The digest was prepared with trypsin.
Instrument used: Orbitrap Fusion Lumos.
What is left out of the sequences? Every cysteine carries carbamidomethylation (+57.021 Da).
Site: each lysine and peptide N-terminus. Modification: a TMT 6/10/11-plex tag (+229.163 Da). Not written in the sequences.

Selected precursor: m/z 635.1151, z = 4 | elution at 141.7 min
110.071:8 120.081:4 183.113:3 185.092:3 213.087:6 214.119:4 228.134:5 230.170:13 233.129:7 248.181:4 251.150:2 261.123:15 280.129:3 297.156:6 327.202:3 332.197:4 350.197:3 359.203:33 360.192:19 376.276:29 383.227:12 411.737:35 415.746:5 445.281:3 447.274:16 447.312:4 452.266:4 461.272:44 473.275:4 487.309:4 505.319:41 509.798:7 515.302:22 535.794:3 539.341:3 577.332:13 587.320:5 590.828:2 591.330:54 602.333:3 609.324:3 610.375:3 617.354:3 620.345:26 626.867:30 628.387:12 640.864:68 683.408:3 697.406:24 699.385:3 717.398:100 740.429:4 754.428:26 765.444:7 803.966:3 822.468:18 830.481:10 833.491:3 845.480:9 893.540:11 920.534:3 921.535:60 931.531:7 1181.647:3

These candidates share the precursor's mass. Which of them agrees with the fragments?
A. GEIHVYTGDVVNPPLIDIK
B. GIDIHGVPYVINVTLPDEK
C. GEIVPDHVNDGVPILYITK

Final answer: B, GIDIHGVPYVINVTLPDEK. Ion matches (b and y): 3 for A, 23 for B and 2 for C.

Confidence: 0.99
Fragment annotation:
- 376.276: y1 +K
- 505.319: y2 +E
- 620.345: y3 +D
- 717.398: y4 +P
- 359.203: y4²⁺
- 830.481: y5 +L
- 415.746: y5²⁺
- 931.531: y6 +T
- 515.302: b3 +GID
- 628.387: b4 +I
- 765.444: b5 +H
- 383.227: b5²⁺
- 822.468: b6 +G
- 411.737: b6²⁺
- 921.535: b7 +V
- 461.272: b7²⁺
- 509.798: b8²⁺ +P
- 1181.647: b9 +Y
- 591.330: b9²⁺
- 640.864: b10²⁺ +V
- 697.406: b11²⁺ +I
- 754.428: b12²⁺ +N
- 803.966: b13²⁺ +V
- 602.333: y3-H2O
- 699.385: y4-H2O
- 350.197: y4-H2O²⁺
- 610.375: b4-H2O
- 452.266: b7-H2O²⁺
- 845.480: b14-H2O²⁺
- 487.309: a3
- 893.540: a7
- 185.092: internal-PD-CO
- 213.087: internal-PD
- 214.119: internal-NV
- 228.134: internal-IN
- 233.129: internal-PY-CO
- 251.150: internal-IH
- 261.123: internal-PY
- 327.202: internal-VIN
- 360.192: internal-VPY
- 473.275: internal-PYVI
- 587.320: internal-PYVIN
- 110.071: immonium H
- 230.170: intact tag